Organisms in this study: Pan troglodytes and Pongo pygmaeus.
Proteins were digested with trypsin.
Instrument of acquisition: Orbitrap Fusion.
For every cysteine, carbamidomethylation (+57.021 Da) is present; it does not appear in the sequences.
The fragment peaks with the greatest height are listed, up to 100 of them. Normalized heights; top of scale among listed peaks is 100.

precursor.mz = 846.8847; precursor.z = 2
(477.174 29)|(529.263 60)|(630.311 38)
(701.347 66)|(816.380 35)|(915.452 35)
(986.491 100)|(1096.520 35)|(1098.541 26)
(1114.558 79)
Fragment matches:
mz,ion
529.263,y4
630.311,y5 +T
701.347,y6 +A
816.380,y7 +D
915.452,y8 +V
986.491,y9 +A
1114.558,y10 +Q
1096.520,y10-H2O
ID: GYDGWQAVDATPQER (confidence 0.99)
Calculated mass: 1691.7540 Da
Precursor mass error: +0.5 ppm
Bonds covered: 7 of 14
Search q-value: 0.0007
Precursor neutral mass: 1691.755 Da
Stretches of unproven order: G1-W5, P12-R15